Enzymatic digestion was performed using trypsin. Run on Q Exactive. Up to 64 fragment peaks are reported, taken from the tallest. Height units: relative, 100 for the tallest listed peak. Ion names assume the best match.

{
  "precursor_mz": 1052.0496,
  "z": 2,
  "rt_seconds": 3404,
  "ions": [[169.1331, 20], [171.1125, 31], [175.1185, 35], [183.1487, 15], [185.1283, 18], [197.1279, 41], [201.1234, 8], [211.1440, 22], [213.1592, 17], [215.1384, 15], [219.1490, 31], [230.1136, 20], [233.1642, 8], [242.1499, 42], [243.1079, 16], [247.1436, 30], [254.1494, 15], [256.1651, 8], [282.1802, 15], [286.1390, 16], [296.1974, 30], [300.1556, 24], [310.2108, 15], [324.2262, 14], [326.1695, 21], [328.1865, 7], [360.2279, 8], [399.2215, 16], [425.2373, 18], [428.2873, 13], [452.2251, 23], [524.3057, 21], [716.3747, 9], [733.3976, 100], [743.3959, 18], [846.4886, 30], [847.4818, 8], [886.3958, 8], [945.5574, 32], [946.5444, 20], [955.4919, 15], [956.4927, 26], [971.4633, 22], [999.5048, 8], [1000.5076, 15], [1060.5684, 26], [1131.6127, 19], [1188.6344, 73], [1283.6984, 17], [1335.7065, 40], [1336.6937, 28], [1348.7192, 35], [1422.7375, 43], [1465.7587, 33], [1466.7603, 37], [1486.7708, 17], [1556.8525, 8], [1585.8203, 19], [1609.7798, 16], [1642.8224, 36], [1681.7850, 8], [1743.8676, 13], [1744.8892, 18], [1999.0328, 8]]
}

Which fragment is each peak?
y1 at 175.1185; y3 at 452.2251; y6 at 733.3976; y7 at 846.4886; y8 at 945.5574; y9 at 1060.5684; y10 at 1131.6127; y11 at 1188.6344; y12 at 1335.7065; y13 at 1422.7375; y15 at 1642.8224; y16 at 1743.8676; b2 at 247.1436; b3 at 360.2279; y6-NH3 at 716.3747; a2 at 219.1490; int LPA at 282.1802; int ADV at 286.1390; int VLP at 310.2108; int DVL at 328.1865; int ADVL at 399.2215; int DVLP at 425.2373

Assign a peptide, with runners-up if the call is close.
FVLTGYSFGADVLPAIYNR
Estimated probability: 0.99

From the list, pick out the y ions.
y1, y3, y6, y7, y8, y9, y10, y11, y12, y13, y15 and y16.

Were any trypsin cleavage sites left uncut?
The peptide contains none.